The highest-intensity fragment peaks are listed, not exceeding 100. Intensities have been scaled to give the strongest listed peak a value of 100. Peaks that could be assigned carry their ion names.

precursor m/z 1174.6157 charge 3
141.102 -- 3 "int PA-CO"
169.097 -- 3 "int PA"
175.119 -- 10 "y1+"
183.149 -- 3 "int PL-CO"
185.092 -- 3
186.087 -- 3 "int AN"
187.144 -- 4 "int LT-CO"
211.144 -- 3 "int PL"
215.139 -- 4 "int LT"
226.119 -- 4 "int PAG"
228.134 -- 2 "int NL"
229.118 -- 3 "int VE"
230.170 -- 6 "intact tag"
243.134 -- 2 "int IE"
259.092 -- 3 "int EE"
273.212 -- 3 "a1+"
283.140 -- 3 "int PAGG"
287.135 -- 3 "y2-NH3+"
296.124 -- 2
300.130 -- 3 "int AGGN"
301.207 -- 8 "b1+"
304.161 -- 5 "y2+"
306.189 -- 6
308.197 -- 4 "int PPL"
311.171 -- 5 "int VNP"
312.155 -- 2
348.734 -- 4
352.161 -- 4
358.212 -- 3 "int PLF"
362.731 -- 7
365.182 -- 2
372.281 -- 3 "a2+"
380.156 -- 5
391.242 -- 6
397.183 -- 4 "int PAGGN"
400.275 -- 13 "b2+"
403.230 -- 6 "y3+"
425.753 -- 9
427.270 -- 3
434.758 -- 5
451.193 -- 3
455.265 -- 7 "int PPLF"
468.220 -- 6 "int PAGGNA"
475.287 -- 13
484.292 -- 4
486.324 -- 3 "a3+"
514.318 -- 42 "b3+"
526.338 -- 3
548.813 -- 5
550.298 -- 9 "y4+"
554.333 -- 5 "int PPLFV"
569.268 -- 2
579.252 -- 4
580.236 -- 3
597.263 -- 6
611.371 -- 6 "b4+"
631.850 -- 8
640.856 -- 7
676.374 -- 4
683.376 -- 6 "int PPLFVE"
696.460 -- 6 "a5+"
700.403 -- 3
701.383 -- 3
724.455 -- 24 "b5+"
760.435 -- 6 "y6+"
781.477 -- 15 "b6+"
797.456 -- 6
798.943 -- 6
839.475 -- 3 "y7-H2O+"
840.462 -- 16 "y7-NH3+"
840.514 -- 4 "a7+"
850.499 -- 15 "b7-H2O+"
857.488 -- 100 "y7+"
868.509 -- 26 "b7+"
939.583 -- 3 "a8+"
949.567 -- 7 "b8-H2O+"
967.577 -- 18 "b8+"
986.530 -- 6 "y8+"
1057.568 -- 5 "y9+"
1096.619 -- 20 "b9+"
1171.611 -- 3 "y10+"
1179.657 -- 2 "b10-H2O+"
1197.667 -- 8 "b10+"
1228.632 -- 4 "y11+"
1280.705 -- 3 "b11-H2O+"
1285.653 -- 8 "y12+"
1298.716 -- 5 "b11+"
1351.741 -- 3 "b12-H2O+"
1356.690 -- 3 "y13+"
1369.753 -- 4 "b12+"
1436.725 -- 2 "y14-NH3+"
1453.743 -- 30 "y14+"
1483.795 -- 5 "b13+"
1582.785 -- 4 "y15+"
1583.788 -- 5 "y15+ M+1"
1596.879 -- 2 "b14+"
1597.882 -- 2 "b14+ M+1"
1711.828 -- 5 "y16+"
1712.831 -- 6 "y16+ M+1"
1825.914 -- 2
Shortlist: {"(+229.16)-AVNPLGSVETTANLTIEEPAGGNAEPPLFVER": "99%"}
Modifications: a TMT 6/10/11-plex tag on the N-terminus; Calculated mass: 3520.8252 Da; Protein match: Titin (sls, Q9I7U4); Residues: 16797-16828; Taxon: Drosophila melanogaster; Precursor neutral mass: 3520.825 Da

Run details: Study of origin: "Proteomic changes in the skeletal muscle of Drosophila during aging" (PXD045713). The specimen is from Drosophila melanogaster. Sample conditions: run type: fraction series; strain: w1118; material: thorax (skeletal muscle), male; mixed conditions: age 1 week and 8 weeks; fraction: 13. Proteins were cut into peptides with trypsin. How were the spectra acquired? On Orbitrap Fusion, using HCD.